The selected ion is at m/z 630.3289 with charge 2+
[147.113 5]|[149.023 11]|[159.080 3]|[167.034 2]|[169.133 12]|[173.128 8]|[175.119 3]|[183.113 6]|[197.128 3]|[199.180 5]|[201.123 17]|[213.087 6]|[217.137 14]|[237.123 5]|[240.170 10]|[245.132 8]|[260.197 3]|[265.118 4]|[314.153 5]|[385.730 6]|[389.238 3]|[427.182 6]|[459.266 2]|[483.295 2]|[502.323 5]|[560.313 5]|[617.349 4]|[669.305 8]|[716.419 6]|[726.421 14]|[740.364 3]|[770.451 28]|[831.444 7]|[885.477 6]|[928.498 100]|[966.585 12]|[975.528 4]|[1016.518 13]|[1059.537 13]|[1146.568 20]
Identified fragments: 928.50 y8, 1146.57 y10, 201.12 b2, 1059.54 y9, 173.13 a2, 669.31 int. PDVDLE, 831.44 y7, 427.18 int. PDVD, 716.42 y6, 183.11 b2-H2O, 213.09 int. PD, 147.11 y1, 314.15 b3-H2O, 502.32 y4, 617.35 y5, 260.20 y2, 389.24 y3
Top candidate: ISMPDVDLELK
How sure: firm, 99%
Alternative assignments: nothing close
Elemental formula: C55H94N12O19S | Monoisotopic mass: 1258.6479 Da | Precursor error: -3.7 ppm | Backbone bonds with an ion: 10 of 10 | Species: Mus musculus | Residues whose order the peaks leave open: none

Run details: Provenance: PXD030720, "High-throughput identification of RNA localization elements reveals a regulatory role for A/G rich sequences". Organism of origin: Mus musculus. The sample: material: RNA pull-down eluate from differentiated neuronal cell lysate; extract: desthiobiotinylated RNA affinity purification. Digestion enzyme: trypsin. Tandem mass spectra were obtained on Q Exactive HF. Where isotope peaks gave a fragment's charge, it was converted to its singly charged m/z.